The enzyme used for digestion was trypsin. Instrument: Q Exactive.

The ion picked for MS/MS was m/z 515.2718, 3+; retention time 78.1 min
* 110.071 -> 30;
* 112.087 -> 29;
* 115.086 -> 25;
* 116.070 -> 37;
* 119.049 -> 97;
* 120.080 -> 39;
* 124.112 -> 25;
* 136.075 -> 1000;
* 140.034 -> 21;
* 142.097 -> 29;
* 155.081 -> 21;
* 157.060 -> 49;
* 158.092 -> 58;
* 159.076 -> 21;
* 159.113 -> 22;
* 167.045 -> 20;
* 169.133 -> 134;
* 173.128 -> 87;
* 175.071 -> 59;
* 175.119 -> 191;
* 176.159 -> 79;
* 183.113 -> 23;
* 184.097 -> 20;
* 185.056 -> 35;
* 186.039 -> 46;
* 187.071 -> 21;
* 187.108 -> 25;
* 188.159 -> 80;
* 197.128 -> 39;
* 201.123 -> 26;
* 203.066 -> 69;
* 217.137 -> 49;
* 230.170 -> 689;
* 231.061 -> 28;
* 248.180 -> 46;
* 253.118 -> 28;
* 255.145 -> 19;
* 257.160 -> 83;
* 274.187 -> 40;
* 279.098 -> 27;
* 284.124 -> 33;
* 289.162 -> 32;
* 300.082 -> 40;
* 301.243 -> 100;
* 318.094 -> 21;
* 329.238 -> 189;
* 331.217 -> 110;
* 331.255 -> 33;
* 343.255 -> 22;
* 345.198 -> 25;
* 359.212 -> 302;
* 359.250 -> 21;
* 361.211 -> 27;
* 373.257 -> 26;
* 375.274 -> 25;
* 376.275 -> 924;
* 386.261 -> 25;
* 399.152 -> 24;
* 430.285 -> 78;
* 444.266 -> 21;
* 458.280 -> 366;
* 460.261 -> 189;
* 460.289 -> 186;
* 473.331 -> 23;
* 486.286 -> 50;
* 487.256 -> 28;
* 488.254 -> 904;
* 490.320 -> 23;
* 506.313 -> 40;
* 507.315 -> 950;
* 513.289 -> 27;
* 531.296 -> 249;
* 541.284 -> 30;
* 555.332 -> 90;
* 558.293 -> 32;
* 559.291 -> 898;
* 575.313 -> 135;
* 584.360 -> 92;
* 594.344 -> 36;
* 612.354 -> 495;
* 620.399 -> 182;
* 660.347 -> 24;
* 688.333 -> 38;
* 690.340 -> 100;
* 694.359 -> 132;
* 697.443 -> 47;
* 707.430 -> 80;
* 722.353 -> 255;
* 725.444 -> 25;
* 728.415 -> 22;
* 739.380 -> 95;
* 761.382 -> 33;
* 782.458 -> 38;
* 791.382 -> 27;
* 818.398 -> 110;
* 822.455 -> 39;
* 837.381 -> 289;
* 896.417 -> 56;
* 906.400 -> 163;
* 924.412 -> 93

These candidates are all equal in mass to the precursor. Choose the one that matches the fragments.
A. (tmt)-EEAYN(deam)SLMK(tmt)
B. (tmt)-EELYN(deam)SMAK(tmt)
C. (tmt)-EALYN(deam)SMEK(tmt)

(tmt)-EEAYN(deam)SLMK(tmt), labeled A. Matched b and y ions stand at 11 for A, 3 for B and 2 for C.

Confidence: 99%
Ion assignments: imm(Y) at 136.075, y2 at 507.315, y1 at 376.275, b2 at 488.254, b3 at 559.291, whole tag at 230.170, b1 at 359.212, b5 at 837.381, b4 at 722.353, a3 at 531.296, a2 at 460.261, y3 at 620.399, b6-H2O at 906.400, a4 at 694.359, a1 at 331.217, b6 at 924.412, internal SL-CO at 173.128, y4 at 707.430, internal N(deam)S at 203.066, internal N(deam)S-CO at 175.071, a6 at 896.417, y5 at 822.455, internal N(deam)S-H2O at 185.056, b3-H2O at 541.284, internal YN(deam) at 279.098, internal SL at 201.123, internal SL-H2O at 183.113, y1-NH3 at 359.250